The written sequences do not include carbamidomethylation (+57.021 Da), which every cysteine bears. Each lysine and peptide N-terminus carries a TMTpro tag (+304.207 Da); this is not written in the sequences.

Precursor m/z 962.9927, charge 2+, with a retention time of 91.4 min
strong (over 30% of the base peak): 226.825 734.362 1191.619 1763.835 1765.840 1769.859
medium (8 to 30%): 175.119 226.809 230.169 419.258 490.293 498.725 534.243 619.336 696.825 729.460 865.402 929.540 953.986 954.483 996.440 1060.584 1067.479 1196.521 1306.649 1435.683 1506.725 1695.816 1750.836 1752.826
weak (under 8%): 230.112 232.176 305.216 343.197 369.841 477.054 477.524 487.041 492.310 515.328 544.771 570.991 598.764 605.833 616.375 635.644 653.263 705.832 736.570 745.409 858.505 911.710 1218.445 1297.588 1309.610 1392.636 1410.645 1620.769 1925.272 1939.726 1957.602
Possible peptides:
1. NAEDMMAELTQLVR - very high
Modified residues: only the fixed ones | Calculated monoisotopic mass: 1923.9719 Da | Matched intensity: 46% | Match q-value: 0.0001 | From protein: HD-hydrolase domain containing protein (Bd3117, Q6MIN6) | Location: 108-121 | Taxon: Bdellovibrio bacteriovorus | Measured neutral mass: 1923.971 Da
Fragment annotation: 175.12 = y(1) | 515.33 = y(4) | 616.38 = y(5) | 729.46 = y(6) | 858.51 = y(7) | 929.54 = y(8) | 1060.58 = y(9) | 1191.62 = y(10) | 1306.65 = y(11) | 1435.68 = y(12) | 1506.73 = y(13) | 419.26 = b(1) | 490.29 = b(2) | 619.34 = b(3) | 734.36 = b(4) | 865.40 = b(5) | 996.44 = b(6) | 1067.48 = b(7) | 1196.52 = b(8) | 1309.61 = b(9) | 1410.65 = b(10) | 1392.64 = b(10)-H2O | 953.99 = precursor-H2O 2+ | 954.48 = precursor-NH3 2+ | 230.11 = int. TQ | 343.20 = int. LTQ | 305.22 = cleaved tag

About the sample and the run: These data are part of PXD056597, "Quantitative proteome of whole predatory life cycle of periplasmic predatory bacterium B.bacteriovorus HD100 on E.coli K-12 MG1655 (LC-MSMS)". The sample material stems from Bdellovibrio bacteriovorus HD100. The sample: strain: HD100 and K-12 MG1655; material: cell pellet; genotype: wild type; medium: Ca/HEPES buffer. The proteins underwent trypsin digestion. The mass spectrometer was Orbitrap Fusion Lumos.